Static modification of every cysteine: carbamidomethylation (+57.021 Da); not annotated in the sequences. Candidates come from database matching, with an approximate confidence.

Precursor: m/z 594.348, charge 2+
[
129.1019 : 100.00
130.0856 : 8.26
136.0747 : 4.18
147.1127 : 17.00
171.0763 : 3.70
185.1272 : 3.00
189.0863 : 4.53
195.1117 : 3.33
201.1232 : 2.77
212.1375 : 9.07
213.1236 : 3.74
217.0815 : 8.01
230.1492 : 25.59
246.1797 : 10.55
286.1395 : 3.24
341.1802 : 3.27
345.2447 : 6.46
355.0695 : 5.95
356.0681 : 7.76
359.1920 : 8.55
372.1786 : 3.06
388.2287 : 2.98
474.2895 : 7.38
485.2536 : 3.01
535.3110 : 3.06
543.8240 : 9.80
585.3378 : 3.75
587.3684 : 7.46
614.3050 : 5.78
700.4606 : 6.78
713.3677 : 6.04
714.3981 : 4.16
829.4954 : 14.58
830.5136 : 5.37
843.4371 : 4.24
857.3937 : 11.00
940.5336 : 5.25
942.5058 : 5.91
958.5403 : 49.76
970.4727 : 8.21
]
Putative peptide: TKEELLEVVK (secure, 99%)
Molecular formula: C53H94N12O18 | Intensity explained: 77% | Backbone bonds with an ion: 9 of 9 | From protein: Alanine racemase 2 (alr2, P94494) | Protein's organism: Bacillus subtilis | Order not fixed by the main ion series: none
Labelled peaks:
129.1019 → y1-H2O
130.0856 → y1-NH3
147.1127 → y1
212.1375 → b2-H2O
213.1236 → b2-NH3
230.1492 → b2
246.1797 → y2
341.1802 → b3-H2O
345.2447 → y3
359.1920 → b3
474.2895 → y4
535.3110 → y9-NH3^2
543.8240 → y9^2
585.3378 → precursor-H2O^2
587.3684 → y5
700.4606 → y6
714.3981 → b6
829.4954 → y7
843.4371 → b7
940.5336 → y8-H2O
942.5058 → b8
958.5403 → y8

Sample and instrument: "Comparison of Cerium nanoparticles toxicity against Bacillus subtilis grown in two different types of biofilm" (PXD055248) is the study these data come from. Biological source: Bacillus subtilis. Sample details: strain: NCIB3610. Enzyme: trypsin. Tandem mass spectra were obtained on Q Exactive.